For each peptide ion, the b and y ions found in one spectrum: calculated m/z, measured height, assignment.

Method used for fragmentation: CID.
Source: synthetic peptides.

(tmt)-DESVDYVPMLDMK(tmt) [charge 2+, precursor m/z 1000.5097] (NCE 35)
345.1971  0.06 [b(1)]
376.2757  0.05 [y(1)]
474.2397  0.08 [b(2)]
507.3162  0.42 [y(2)]
561.2718  0.08 [b(3)]
622.3431  0.08 [y(3)]
660.3402  0.10 [b(4)]
735.4272  0.05 [y(4)]
775.3671  0.77 [b(5)]
866.4677  0.05 [y(5)]
938.4305  0.47 [b(6)]
963.5204  1.00 [y(6)]
1037.4989  0.65 [b(7)]
1062.5889  0.15 [y(7)]
1134.5516  0.01 [b(8)]
1225.6522  0.45 [y(8)]
1265.5922  0.03 [b(9)]
1340.6792  0.12 [y(9)]
1378.6761  0.02 [b(10)]
1439.7476  0.03 [y(10)]
1493.7031  0.20 [b(11)]
1526.7797  0.05 [y(11)]
1624.7437  0.01 [b(12)]
1655.8221  0.02 [y(12)]

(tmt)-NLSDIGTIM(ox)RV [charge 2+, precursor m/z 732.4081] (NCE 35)
344.2131  0.06 [b(1)]
457.2972  0.07 [b(2)]
544.3292  0.03 [b(3)]
659.3562  1.00 [b(4)]
673.8686  0.06 [b(10) 2+]
692.3760  0.28 [y(6)]
772.4402  0.06 [b(5)]
805.4600  0.49 [y(7)]
829.4617  0.03 [b(6)]
920.4870  0.02 [y(8)]
930.5094  0.04 [b(7)]
1007.5190  0.04 [y(9)]
1043.5934  0.04 [b(8)]
1120.6030  0.03 [y(10)]
1190.6288  0.01 [b(9)]

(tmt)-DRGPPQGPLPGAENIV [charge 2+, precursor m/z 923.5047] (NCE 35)
345.2133  0.10 [y(3)]
501.2982  0.07 [b(2)]
517.7827  0.02 [b(8) 2+]
558.3197  0.06 [b(3)]
574.3247  0.08 [b(9) 2+]
622.8511  0.03 [b(10) 2+]
651.3618  0.08 [b(11) 2+]
655.3725  0.02 [b(4)]
686.8804  0.16 [b(12) 2+]
699.3672  0.32 [y(7)]
751.4017  0.32 [b(13) 2+]
752.4252  0.15 [b(5)]
808.4232  1.00 [b(14) 2+]
812.4512  0.01 [y(8)]
864.9651  0.44 [b(15) 2+]
880.4838  0.23 [b(6)]
909.5040  0.02 [y(9)]
937.5053  0.08 [b(7)]
966.5255  0.05 [y(10)]
1034.5581  0.03 [b(8)]
1147.6421  0.69 [b(9)]
1191.6368  0.02 [y(12)]
1288.6896  0.08 [y(13)]
1301.7163  0.02 [b(11)]
1345.7111  0.05 [y(14)]
1372.7534  0.04 [b(12)]
1501.8121  0.15 [y(15)]
1615.8390  0.01 [b(14)]

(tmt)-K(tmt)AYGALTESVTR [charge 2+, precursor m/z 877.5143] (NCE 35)
276.1666  0.02 [y(2)]
375.2350  0.02 [y(3)]
462.2671  0.66 [y(4)]
531.8392  0.24 [b(6) 2+]
582.3631  0.19 [b(7) 2+]
587.4281  0.74 [b(1)]
591.3097  0.06 [y(5)]
646.8843  0.56 [b(8) 2+]
658.4652  0.34 [b(2)]
690.4004  0.72 [b(9) 2+]
692.3574  0.13 [y(6)]
739.9346  0.16 [b(10) 2+]
790.4584  0.35 [b(11) 2+]
805.4414  0.14 [y(7)]
821.5286  0.32 [b(3)]
878.5500  0.01 [b(4)]
933.5000  0.44 [y(9)]
949.5871  0.34 [b(5)]
1062.6711  0.29 [b(6)]
1096.5634  0.46 [y(10)]
1163.7189  0.21 [b(7)]
1167.6005  1.00 [y(11)]
1292.7615  0.64 [b(8)]
1379.7935  0.12 [b(9)]
1478.8619  0.09 [b(10)]
1579.9095  0.23 [b(11)]

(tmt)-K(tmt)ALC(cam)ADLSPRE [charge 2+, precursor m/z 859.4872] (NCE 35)
358.6823  0.01 [y(6) 2+]
401.2143  0.04 [y(3)]
488.2463  0.02 [y(4)]
559.3256  0.11 [b(6) 2+]
587.4281  0.12 [b(1)]
601.3304  0.71 [y(5)]
615.8677  0.05 [b(7) 2+]
658.4652  0.05 [b(2)]
659.3837  0.08 [b(8) 2+]
707.9100  0.02 [b(9) 2+]
716.3574  0.02 [y(6)]
771.5493  0.12 [b(3)]
785.9606  0.18 [b(10) 2+]
787.3945  0.04 [y(7)]
931.5800  0.02 [b(4)]
947.4251  0.04 [y(8)]
1002.6171  0.04 [b(5)]
1060.5092  0.04 [y(9)]
1117.6440  1.00 [b(6)]
1131.5463  0.13 [y(10)]
1230.7280  0.06 [b(7)]
1317.7601  0.07 [b(8)]

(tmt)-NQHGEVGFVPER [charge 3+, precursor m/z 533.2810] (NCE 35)
175.1190  0.03 [y(1)]
304.1616  0.02 [y(2)]
305.1689  0.15 [b(3) 2+]
324.1792  0.01 [y(5) 2+]
333.6797  0.21 [b(4) 2+]
344.2131  0.02 [b(1)]
398.2010  1.00 [b(5) 2+]
401.2143  0.19 [y(3)]
402.2242  0.04 [y(7) 2+]
447.7352  0.60 [b(6) 2+]
472.2717  0.15 [b(2)]
476.2459  0.36 [b(7) 2+]
500.2827  0.12 [y(4)]
549.7802  0.16 [b(8) 2+]
563.7856  0.02 [y(10) 2+]
599.3143  0.17 [b(9) 2+]
609.3306  0.13 [b(3)]
647.3511  0.17 [y(5)]
666.3521  0.01 [b(4)]
704.3726  0.65 [y(6)]
712.3620  0.05 [b(11) 2+]
795.3947  0.02 [b(5)]
803.4410  0.29 [y(7)]
932.4836  0.06 [y(8)]
989.5051  0.12 [y(9)]

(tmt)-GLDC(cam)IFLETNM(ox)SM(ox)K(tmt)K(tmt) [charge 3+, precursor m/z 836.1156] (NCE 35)
515.3027  1.00 [b(3)]
788.4174  0.33 [b(5)]
996.5220  0.67 [y(12) 2+]
1110.5775  0.33 [y(14) 2+]
1177.6124  0.33 [b(8)]

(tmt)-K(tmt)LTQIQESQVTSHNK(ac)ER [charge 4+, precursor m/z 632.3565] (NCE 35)
242.4612  0.02 [y(5) 3+]
294.6586  0.03 [y(4) 2+]
304.1616  0.04 [y(2)]
350.7597  0.03 [b(2) 2+]
363.1881  0.16 [y(5) 2+]
380.8634  0.04 [y(9) 3+]
401.2836  0.09 [b(3) 2+]
406.7041  0.08 [y(6) 2+]
409.8741  0.02 [y(10) 3+]
457.2279  0.15 [y(7) 2+]
465.3128  0.49 [b(4) 2+]
474.2671  0.12 [y(3)]
495.5745  0.03 [y(12) 3+]
506.7621  0.06 [y(8) 2+]
521.8549  0.57 [b(5) 2+]
533.2692  0.05 [y(13) 3+]
570.7914  0.08 [y(9) 2+]
575.9553  0.04 [y(14) 3+]
585.8842  0.62 [b(6) 2+]
587.4281  0.17 [b(1)]
588.3100  0.44 [y(4)]
609.6379  0.06 [y(15) 3+]
614.3074  0.25 [y(10) 2+]
647.3326  0.03 [y(16) 3+]
650.4055  0.64 [b(7) 2+]
678.8287  0.04 [y(11) 2+]
685.0529  0.18 [b(14) 3+]
693.9215  0.27 [b(8) 2+]
700.5121  0.03 [b(2)]
725.3689  0.34 [y(5)]
741.7548  0.13 [b(15) 3+]
742.8580  0.09 [y(12) 2+]
757.9507  1.00 [b(9) 2+]
784.7690  0.41 [b(16) 3+]
799.4001  0.07 [y(13) 2+]
801.5599  0.04 [b(3)]
807.4850  0.39 [b(10) 2+]
812.4009  0.40 [y(6)]
858.0088  0.12 [b(11) 2+]
863.4294  0.04 [y(14) 2+]
901.5248  0.04 [b(12) 2+]
913.4486  0.50 [y(7)]
929.6184  0.03 [b(4)]
970.4952  0.02 [y(16) 2+]
1012.5170  0.11 [y(8)]
1027.0758  0.02 [b(14) 2+]
1042.7025  0.03 [b(5)]
1140.5756  0.01 [y(9)]
1170.7611  0.01 [b(6)]